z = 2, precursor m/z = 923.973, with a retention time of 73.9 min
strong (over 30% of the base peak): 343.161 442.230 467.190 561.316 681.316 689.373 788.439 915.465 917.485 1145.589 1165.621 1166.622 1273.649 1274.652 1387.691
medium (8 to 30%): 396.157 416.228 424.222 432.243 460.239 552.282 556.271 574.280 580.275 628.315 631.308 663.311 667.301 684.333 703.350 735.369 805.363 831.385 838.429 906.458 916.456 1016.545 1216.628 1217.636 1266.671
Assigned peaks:
- y7+, 917.485
- y12+, 1387.691
- y5+, 689.373
- b5-H2O+, 442.230
- y4+, 561.316
- y6+, 788.439
- y9+, 1145.589
- p-NH3++, 915.465
- y11+ isotope, 1274.652
- y11+, 1273.649
- b4-H2O+, 343.161
- y8+, 1016.545
- b6+, 574.280
- b8-H2O+, 684.333
- b6-H2O+, 556.271
- a5+, 432.243
- y11-H2O++, 628.315
- b5+, 460.239
- y10+ isotope, 1217.636
- b9+, 831.385
- b7+, 631.308
- y10+, 1216.628
- y13-NH3++, 735.369
ID: TATSVNGAEVEVQSWLR [0.99]
Modifications: none; Share of listed intensity explained: 62%; Cleavages seen: 9 of 16; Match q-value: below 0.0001; Protein match: Stonin-2 (STON2, Q8WXE9); Protein positions: 692-708; Protein's organism: Homo sapiens; Measured neutral mass: 1845.931 Da

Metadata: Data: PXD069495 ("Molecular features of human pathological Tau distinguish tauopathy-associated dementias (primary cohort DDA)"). Taxon: Homo sapiens. The sample: material: cerebral cortex; clinical group: chronic traumatic encephalopathy; extract: sarkosyl-insoluble fraction. Proteins were proteolysed with trypsin. Measurements were performed with timsTOF Pro as the instrument.